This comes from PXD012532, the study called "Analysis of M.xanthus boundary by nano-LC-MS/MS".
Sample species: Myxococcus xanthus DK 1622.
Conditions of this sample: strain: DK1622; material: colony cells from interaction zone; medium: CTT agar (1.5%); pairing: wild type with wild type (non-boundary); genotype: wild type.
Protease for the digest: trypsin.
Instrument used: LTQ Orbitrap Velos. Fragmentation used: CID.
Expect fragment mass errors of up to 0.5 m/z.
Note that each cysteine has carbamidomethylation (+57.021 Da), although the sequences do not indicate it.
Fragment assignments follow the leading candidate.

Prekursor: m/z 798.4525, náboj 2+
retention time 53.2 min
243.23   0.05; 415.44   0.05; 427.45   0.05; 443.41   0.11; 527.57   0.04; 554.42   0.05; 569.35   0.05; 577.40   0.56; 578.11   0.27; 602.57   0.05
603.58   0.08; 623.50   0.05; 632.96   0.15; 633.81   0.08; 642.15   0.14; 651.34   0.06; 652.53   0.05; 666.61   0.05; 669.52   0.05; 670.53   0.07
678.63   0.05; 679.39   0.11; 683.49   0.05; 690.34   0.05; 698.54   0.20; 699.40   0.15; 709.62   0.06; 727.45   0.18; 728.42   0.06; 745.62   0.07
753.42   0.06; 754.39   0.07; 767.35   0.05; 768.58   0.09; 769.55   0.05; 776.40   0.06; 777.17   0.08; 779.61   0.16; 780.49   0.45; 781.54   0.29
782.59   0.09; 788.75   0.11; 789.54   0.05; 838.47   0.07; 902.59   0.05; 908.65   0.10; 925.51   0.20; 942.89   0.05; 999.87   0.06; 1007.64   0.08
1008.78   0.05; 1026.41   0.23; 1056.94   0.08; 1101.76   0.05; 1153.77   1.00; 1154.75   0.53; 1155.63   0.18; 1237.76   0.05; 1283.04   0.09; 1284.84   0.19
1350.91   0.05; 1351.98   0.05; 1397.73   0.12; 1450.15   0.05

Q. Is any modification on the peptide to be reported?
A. None.

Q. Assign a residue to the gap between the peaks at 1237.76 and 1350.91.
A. Delta = 113.15; match: leucine or isoleucine (L/I) (residue mass 113.08).

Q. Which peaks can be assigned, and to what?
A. 727.45 y7+; 999.87 y10+ +GSK; 1153.77 y12+ +PG; 577.40 y12++; 1283.04 y13+ +E; 642.15 y13++; 698.54 y14++ +L; 443.41 b4+; 1237.76 b13+; 1350.91 b14+ +L; 709.62 y7-H2O+; 925.51 y9-NH3+; 632.96 y13-H2O++; 415.44 a4+; 569.35 a6+; 728.42 y7+ 13C; 1154.75 y12+ 13C; 1351.98 b14+ 13C

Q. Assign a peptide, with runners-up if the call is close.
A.
1) TVLEPGGSKPAAELVK, 99%

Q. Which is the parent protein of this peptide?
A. Peptidase, M3 (Thimet oligopeptidase) family (MXAN_7104, Q1CWK6), residues 610 to 625.